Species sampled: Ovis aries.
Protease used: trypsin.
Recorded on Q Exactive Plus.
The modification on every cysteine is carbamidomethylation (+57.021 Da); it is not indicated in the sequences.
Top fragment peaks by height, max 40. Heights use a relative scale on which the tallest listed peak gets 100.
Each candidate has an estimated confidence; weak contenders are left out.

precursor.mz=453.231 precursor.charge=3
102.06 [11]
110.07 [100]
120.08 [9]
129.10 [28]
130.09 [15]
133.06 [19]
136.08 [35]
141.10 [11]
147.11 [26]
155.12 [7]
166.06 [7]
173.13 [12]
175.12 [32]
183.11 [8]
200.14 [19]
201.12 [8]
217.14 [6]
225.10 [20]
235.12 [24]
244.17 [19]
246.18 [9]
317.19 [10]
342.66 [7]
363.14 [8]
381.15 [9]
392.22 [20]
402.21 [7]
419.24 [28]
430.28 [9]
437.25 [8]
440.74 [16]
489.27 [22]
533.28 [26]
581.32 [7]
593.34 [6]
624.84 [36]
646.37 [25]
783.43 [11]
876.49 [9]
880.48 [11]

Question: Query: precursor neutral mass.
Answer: From (m/z − 1.00728) × 3 we get 1356.671 Da.

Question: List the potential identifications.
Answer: DQHPPHLNPFR
Certainty: very strong, 99%
Other candidates: n/a

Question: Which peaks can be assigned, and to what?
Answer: [(110.07, "H immonium"), (175.12, "y1"), (419.24, "y3"), (533.28, "y4"), (646.37, "y5"), (235.12, "HP internal"), (489.27, "y8++"), (392.22, "y6++"), (440.74, "y7++"), (783.43, "y6"), (880.48, "y7"), (381.15, "b3"), (120.08, "F immonium"), (363.14, "b3-H2O"), (402.21, "y3-NH3")]

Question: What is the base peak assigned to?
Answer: m/z 110.07: H immonium, the immonium ion of histidine.

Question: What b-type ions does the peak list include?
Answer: b3.